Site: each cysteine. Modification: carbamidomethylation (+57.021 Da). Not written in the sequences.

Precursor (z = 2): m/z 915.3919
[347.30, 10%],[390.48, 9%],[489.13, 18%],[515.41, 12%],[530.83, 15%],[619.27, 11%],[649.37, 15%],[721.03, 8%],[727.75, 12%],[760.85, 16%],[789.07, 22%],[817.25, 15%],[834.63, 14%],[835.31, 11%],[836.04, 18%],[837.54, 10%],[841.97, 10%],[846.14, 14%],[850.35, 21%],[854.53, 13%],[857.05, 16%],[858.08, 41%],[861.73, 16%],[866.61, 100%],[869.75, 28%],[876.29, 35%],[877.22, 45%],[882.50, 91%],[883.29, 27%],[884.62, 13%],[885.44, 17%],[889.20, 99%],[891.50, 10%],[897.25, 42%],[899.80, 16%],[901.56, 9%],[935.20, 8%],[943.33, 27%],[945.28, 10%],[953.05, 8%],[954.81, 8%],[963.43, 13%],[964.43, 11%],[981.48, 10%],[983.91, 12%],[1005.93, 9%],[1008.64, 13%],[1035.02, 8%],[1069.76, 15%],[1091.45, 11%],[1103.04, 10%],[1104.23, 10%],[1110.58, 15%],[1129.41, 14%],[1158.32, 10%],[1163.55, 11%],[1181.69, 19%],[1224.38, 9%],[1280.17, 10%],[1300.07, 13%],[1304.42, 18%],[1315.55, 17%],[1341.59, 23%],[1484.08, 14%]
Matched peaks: y3 +VTK 347.30, y5 +PA 515.41, y9 943.33, y10 +S(ph) 1110.58, y11 +A 1181.69, y12 +C 1341.59, b5 489.13, b6 +C 649.37, b12 1315.55, y11-H2O 1163.55, precursor-H3PO4++ 866.61
Hits: {"(ac)-SSSNACAS(ph)PSPFPAVTK": "strong"}
Mods: acetylation on the N-terminus and phosphorylation on S8; Formula: C74H117N20O30PS; Precursor mass error: -0.6 ppm; Share of listed intensity explained: 22%; Bond coverage: 6 of 16; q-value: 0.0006; Neutral mass: 1828.769 Da; Residues whose order the peaks leave open: S1-A5, P9-F12, P13-A14, V15-K17

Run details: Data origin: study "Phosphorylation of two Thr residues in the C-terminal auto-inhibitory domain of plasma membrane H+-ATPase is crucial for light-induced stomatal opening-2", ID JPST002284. Species of origin: Arabidopsis thaliana. The sample: material: guard cell protoplasts; extract: phosphopeptide enrichment (HAMMOC titania). For digestion, trypsin was used. The data come from LTQ Orbitrap. Fragment masses are of low resolution, good to about 0.5 m/z.